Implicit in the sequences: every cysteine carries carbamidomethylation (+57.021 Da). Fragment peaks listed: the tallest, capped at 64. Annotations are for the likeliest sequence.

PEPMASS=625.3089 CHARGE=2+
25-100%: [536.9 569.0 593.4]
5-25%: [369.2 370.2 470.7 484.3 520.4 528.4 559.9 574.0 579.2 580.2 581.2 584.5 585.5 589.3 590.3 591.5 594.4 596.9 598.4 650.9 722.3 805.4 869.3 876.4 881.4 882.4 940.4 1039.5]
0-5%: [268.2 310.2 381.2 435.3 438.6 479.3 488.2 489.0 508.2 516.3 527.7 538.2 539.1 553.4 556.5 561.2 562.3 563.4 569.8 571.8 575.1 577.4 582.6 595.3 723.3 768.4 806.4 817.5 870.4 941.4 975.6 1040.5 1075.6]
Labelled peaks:
- y3 +GHR, 369.2
- y4 +D, 484.3
- y6 +TH, 722.3
- y7 +M(ox), 869.3
- y8 +A, 940.4
- y8^2, 470.7
- y9 +V, 1039.5
- y9^2, 520.4
- y10^2 +P, 569.0
- b3 +IPV, 310.2
- b4 +A, 381.2
- b5 +M(ox), 528.4
- b8 +THD, 881.4
- b10 +GH, 1075.6
- y10-H2O^2, 559.9
- y3 isotope, 370.2
- y6 isotope, 723.3
- y7 isotope, 870.4
- b8 isotope, 882.4
- y8 isotope, 941.4
- y9 isotope, 1040.5
Matches:
1. IPVAM(ox)THDGHR, probability 99%
PTMs: oxidation on M5
Mass error: -0.1 ppm
Intensity explained: 36%
Bond coverage: 8 of 10
Protein match: 40S ribosomal protein S4 (rpS4-3, O62594)
Organism: Trypanosoma cruzi
Stretches of unproven order: T6-H7, G9-H10

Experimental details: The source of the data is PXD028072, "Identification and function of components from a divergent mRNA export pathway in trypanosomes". Species of origin: Trypanosoma cruzi Dm28c. The sample was digested using trypsin. Note that the instrument was LTQ Orbitrap XL ETD. Fragment m/z values are accurate only to about 0.5.